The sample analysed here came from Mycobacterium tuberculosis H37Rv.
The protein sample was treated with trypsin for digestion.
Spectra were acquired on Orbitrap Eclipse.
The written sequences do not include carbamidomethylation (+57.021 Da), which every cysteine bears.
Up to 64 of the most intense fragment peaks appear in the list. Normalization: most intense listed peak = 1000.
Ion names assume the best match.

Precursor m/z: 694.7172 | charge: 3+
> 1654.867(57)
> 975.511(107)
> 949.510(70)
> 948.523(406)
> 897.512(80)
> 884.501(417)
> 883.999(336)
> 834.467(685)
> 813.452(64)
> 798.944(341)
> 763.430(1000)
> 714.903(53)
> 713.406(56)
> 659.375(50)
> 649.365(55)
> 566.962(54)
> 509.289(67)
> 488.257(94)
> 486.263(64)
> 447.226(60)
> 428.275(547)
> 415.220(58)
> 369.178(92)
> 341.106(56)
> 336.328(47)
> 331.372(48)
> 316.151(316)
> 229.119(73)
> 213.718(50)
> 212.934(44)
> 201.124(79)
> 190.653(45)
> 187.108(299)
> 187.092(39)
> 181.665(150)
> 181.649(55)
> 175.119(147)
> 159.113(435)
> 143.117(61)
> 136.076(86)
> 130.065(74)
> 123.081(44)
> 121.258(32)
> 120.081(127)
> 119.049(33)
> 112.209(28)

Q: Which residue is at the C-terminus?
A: Arginine (R)

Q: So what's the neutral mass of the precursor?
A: 2081.130 Da; that is (m/z − 1.00728) times 3.

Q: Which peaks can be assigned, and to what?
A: 120.081 imm(F) | 159.113 a2 | 175.119 y1 | 187.108 b2 | 201.124 int VE-CO | 229.119 int VE | 316.151 b3 | 369.178 int PAAE | 415.220 b4 | 428.275 y3 | 486.263 b5 | 713.406 y6 | 714.903 y13++ | 763.430 y14++ | 798.944 y15++ | 834.467 y16++ | 883.999 y17++ | 884.501 y17++ isotope | 948.523 y18++ | 1654.867 b17

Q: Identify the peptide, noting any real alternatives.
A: SVEVAAPAAELFAIVADPRR
Estimated confidence: 99%
Could also be: none close

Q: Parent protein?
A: Uncharacterized protein Rv0088 (Rv0088, P9WM73), residues 81 to 100.

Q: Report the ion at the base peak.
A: The signal at m/z 763.430 corresponds to y14++, namely the last 14 residues (PAAELFAIVADPRR), charge 2+.

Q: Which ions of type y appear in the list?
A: y1, y3, y6, y13, y14, y15, y16, y17 and y18.

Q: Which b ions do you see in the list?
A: b2, b3, b4, b5 and b17.